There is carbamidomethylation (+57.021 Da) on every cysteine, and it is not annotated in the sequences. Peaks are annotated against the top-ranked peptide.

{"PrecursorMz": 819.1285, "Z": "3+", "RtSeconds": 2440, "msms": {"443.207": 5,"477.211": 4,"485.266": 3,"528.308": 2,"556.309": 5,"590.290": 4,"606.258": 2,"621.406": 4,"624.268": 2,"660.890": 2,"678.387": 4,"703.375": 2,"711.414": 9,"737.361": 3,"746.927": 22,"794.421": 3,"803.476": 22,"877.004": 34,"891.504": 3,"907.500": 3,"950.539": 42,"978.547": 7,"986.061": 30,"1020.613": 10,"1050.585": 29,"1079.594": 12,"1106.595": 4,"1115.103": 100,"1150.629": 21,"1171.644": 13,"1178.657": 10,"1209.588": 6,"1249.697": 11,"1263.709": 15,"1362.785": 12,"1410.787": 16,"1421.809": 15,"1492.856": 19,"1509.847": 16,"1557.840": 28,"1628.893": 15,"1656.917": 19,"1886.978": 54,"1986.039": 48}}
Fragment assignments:
ion	m/z
y10	1020.613
y13^2 +SGR	660.890
y14 +T	1421.809
y14^2	711.414
y15 +A	1492.856
y15^2	746.927
y16^2 +L	803.476
y17^2 +F	877.004
y18^2 +F	950.539
y19^2 +A	986.061
y20^2 +E	1050.585
y21^2 +E	1115.103
y22^2 +I	1171.644
b4	485.266
b6 +AF	703.375
b21^2	1106.595
Candidates:
1. IIEEAFFLATSGRPGPVLVDVPK | almost certain
Mods: none
Molecular formula: C115H183N27O32
Mass error: +4.6 ppm
Residues whose order the peaks leave open: S11-R13, P14-V21, P22-K23

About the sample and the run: The sample material stems from Arabidopsis thaliana. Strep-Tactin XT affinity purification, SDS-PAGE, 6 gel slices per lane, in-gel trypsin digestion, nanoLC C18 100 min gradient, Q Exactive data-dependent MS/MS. Sample conditions: material: rosette leaf, StrepTactin affinity eluate. The digest was prepared with trypsin. Instrument = Q Exactive.